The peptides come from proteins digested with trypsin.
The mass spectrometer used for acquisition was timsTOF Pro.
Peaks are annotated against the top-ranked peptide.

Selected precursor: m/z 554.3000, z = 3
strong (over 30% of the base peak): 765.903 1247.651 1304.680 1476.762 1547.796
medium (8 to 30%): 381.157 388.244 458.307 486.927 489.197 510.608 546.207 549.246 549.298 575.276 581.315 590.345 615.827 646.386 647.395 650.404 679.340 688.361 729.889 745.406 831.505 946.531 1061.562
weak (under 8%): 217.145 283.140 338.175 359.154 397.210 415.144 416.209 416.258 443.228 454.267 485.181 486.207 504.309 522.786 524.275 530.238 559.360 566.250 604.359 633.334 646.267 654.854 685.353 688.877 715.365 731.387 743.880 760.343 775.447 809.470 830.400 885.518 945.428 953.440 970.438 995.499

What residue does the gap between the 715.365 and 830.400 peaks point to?
The gap comes to 115.035. The residue that fits is aspartate (D), residue mass 115.027.

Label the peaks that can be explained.
mz,ion
359.15,internal GSVD
416.26,y8^2
458.31,y4
559.36,y5
615.83,y12-17^2
646.39,y6
688.36,y14^2
715.37,b8
729.89,y15-18^2
743.88,b16^2
765.90,y16-17^2
830.40,b9
831.51,y8
946.53,y9
1061.56,y10
1247.65,y12
1304.68,y13
1476.76,y15
1547.80,y16

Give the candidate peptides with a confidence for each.
IATAGSVDDGKSTLIGR, probability 0.99

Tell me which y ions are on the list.
y4, y5, y6, y8, y9, y10, y12, y13, y14, y15 and y16.

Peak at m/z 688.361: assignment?
Ion y14^2 is the peak at m/z 688.361: the last 14 residues (AGSVDDGKSTLIGR), charge 2+.

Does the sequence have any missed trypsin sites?
It contains 1, located after K11.